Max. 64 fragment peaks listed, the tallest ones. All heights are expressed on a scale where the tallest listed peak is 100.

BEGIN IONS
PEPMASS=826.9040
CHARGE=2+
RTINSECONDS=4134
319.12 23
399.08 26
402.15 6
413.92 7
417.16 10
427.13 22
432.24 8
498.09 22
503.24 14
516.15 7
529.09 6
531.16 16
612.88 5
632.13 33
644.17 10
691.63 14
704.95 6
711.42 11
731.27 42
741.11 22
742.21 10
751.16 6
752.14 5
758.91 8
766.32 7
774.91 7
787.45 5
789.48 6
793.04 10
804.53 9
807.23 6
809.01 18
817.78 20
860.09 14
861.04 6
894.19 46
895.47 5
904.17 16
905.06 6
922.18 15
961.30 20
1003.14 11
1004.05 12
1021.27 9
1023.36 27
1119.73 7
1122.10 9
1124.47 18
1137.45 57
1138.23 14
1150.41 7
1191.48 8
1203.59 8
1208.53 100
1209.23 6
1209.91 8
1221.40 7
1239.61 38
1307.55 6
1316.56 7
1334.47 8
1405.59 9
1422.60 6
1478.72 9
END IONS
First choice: ETDVANEYVEALATK (99%)
Mods: none; Intensity explained: 59%; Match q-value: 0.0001; Order not fixed by the main ion series: E1-T2, T14-K15
Peak identities: 319.12 [y3], 417.16 [a4], 427.13 [b4-H2O], 432.24 [y4], 498.09 [b5-H2O], 503.24 [y5], 516.15 [b5], 632.13 [y6], 731.27 [y7], 741.11 [b7-H2O], 817.78 [p-H2O²⁺], 894.19 [y8], 904.17 [b8-H2O], 905.06 [b8-H2O isotope], 922.18 [b8], 1021.27 [b9], 1023.36 [y9], 1137.45 [y10], 1150.41 [b10], 1191.48 [y11-NH3], 1208.53 [y11], 1221.40 [b11], 1307.55 [y12], 1316.56 [b12-H2O], 1334.47 [b12], 1405.59 [b13], 1422.60 [y13]

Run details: Proteins were subjected to digestion with trypsin. Which instrument and fragmentation? Orbitrap Fusion Lumos and CID. Fragments were measured at unit resolution, so match them within 0.5 m/z.